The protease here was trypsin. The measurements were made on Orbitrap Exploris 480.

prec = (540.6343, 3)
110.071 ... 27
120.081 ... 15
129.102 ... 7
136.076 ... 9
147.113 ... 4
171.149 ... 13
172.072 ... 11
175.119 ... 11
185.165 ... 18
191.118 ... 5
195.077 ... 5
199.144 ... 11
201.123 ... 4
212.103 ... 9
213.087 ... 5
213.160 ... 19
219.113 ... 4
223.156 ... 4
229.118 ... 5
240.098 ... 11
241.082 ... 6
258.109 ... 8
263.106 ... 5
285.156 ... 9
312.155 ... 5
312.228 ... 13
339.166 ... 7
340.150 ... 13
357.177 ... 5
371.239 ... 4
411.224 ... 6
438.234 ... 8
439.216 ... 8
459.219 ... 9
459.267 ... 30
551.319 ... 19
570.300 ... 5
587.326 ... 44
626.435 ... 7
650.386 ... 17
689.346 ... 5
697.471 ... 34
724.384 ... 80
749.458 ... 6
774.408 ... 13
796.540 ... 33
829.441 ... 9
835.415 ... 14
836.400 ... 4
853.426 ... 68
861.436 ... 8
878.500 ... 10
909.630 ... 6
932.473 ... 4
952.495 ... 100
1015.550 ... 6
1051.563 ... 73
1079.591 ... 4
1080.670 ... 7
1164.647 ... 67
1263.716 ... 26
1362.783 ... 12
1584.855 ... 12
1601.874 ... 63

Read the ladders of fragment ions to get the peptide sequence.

The neutral mass of the precursor (m/z 540.6343, 3+) is 1618.881 Da.

y series from the C-terminal end, starting value H2O + H+ (19.018):
y1 175.119: +156.101 = R
y 459.267: +284.148 = possibly Q + R
y 587.326: +128.059 = Q
y 724.384: +137.058 = H
y 853.426: +129.042 = E
y 952.495: +99.069 = V
y 1051.563: +99.068 = V
y 1164.647: +113.084 = L/I
y 1263.716: +99.069 = V
y 1362.783: +99.067 = V
Difference between MH+ and the last y ion: 257.11 = possibly A + W, or E + Q

Starting from a proton (1.007), the b series reads from the N-terminus:
b2 258.109: +257.102 = possibly A + W, or C(+57.02) + P, or E + Q
b3 357.177: +99.068 = V

What the steps support is <257.102>VVLVVEHQ<284.148>R; they leave the rest open. I and L are not distinguished.

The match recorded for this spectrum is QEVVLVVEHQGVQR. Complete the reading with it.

257.102 Da is QE, whose residues add up to 257.101.
284.148 Da is GVQ, whose residues add up to 284.148.
Whole peptide: calculated 1618.879 Da, measured 1618.881.

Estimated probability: 99%
Fragment annotation: 110.071 [Imm-H] | 171.149 [int VV-CO] | 175.119 [y1] | 185.165 [int VL-CO] | 199.144 [int VV] | 201.123 [int EV-CO] | 213.160 [int VL] | 229.118 [int EV] | 240.098 [b2-H2O] | 241.082 [b2-NH3] | 258.109 [b2] | 285.156 [int QGV] | 312.228 [int VVL] | 339.166 [b3-H2O] | 340.150 [b3-NH3] | 357.177 [b3] | 438.234 [b4-H2O] | 439.216 [b4-NH3] | 459.267 [y4] | 551.319 [b5-H2O] | 570.300 [y5-NH3] | 587.326 [y5] | 650.386 [b6-H2O] | 724.384 [y6] | 749.458 [b7-H2O] | 835.415 [y7-H2O] | 836.400 [y7-NH3] | 853.426 [y7] | 878.500 [b8-H2O] | 952.495 [y8] | 1015.550 [b9-H2O] | 1051.563 [y9] | 1164.647 [y10] | 1263.716 [y11] | 1362.783 [y12]